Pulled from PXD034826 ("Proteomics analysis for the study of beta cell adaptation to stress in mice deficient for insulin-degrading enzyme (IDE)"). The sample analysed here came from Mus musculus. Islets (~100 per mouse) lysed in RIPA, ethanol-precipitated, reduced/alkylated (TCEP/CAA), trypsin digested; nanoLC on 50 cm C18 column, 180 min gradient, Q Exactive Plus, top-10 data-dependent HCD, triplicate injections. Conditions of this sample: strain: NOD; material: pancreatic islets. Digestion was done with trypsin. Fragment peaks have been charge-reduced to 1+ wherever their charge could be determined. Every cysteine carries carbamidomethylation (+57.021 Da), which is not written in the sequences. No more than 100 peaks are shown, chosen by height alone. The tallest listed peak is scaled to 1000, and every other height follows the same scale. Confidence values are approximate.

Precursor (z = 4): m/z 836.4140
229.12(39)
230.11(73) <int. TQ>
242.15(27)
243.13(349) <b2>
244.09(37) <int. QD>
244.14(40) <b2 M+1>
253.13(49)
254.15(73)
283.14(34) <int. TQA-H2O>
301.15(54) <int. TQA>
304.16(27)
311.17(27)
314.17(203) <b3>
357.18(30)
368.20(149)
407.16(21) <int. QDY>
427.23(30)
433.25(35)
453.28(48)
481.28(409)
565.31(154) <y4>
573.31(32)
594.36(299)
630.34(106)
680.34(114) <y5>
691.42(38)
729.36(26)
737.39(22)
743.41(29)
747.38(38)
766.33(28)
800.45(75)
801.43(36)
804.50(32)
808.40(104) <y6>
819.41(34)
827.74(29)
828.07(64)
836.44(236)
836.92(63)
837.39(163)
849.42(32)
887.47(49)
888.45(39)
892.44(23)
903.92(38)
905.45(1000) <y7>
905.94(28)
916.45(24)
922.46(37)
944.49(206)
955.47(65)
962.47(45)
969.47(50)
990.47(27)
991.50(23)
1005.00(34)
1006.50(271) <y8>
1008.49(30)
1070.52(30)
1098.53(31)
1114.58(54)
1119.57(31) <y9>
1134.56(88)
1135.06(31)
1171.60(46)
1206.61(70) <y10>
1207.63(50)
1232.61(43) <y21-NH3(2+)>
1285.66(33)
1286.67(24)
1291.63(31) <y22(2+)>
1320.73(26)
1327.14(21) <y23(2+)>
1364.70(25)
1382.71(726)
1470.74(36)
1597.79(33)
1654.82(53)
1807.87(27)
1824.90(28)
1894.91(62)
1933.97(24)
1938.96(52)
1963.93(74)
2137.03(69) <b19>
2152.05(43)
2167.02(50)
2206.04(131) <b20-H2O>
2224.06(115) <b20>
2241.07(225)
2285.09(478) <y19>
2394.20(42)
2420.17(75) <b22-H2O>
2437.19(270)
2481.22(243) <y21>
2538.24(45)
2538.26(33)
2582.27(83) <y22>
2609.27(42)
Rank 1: LEAFTQATPVPLEFVQQAQSLTPQDYNLR + a calcium ion in place of two protons (+37.947 Da) (site open) [0.40]